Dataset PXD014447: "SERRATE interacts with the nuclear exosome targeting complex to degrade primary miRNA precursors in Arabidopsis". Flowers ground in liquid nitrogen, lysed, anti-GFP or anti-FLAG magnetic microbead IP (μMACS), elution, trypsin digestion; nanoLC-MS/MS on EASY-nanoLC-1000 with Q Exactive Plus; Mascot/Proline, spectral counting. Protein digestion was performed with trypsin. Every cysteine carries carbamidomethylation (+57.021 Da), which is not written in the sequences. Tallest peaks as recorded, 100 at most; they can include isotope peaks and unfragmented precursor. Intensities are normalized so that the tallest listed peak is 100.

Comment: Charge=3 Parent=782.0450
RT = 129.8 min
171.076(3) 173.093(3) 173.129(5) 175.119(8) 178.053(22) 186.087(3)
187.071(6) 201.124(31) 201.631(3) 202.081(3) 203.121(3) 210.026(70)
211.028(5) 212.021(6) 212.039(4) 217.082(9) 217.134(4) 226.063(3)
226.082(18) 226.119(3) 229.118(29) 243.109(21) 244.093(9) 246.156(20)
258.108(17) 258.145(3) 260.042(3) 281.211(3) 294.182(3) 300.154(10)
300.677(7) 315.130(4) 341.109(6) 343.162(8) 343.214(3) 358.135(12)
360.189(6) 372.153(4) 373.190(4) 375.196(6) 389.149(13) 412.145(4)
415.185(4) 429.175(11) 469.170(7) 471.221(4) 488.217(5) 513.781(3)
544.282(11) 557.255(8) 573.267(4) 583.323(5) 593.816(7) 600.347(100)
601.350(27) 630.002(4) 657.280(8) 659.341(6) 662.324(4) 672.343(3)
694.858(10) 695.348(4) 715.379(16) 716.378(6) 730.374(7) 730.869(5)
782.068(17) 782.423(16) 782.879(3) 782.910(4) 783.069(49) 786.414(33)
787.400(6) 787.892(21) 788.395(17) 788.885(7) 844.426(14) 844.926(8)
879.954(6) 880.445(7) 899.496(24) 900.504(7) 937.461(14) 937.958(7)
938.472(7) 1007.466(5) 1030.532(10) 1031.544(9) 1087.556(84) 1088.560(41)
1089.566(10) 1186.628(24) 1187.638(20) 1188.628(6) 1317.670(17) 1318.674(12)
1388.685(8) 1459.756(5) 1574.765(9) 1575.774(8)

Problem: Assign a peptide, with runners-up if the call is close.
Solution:
* VENQDAIDAAMVGMLADPKEAR, very high

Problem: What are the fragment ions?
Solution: 600.347 [y5], 1087.556 [y10], 1088.560 [y10 isotope], 786.414 [y7], 201.124 [a2], 229.118 [b2], 601.350 [y5 isotope], 1186.628 [y11], 899.496 [y8], 243.109 [internal NQ], 787.892 [y15++], 246.156 [y2], 1187.638 [y11 isotope], 226.082 [internal EN-H2O], 788.395 [y15++ isotope], 258.108 [internal DAA], 1317.670 [y12], 715.379 [y6], 844.426 [y16++], 937.461 [y18++], 389.149 [internal DAAM], 358.135 [internal NQD], 1318.674 [y12 isotope], 429.175 [internal NQDA], 544.282 [y10++], 694.858 [y13++], 1030.532 [y9], 1089.566 [y10 2nd isotope], 300.154 [internal DAI], 244.093 [internal EN], 1031.544 [y9 isotope], 1574.765 [y15], 657.280 [b6], 1575.774 [y15 isotope], 175.119 [y1], 343.162 [b3], 844.926 [y16++ isotope], 900.504 [y8 isotope], 937.958 [y18++ isotope], 300.677 [y5++], 730.374 [y14++], 593.816 [y11++], 659.341 [y12++], 879.954 [y17++], 716.378 [y6 isotope], 187.071 [internal DA], 375.196 [y3], 730.869 [y14++ isotope], 1459.756 [y14], 583.323 [y5-NH3], 315.130 [internal QDA], 373.190 [internal AAMV], 415.185 [internal DAID], 372.153 [internal ENQ], 471.221 [b4], 258.145 [internal KE]

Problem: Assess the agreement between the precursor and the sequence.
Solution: Since the calculated m/z is 782.0472, the error works out to -2.9 ppm.

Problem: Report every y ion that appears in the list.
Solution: y1, y2, y3, y5, y6, y7, y8, y9, y10, y11, y12, y13, y14, y15, y16, y17 and y18.

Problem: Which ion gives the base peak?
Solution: For m/z 600.347, the assignment is y5: the last 5 residues (PKEAR), charge 1+.

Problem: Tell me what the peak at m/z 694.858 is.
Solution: The peak at m/z 694.858 belongs to y13++, i.e. the last 13 residues (AMVGMLADPKEAR), charge 2+.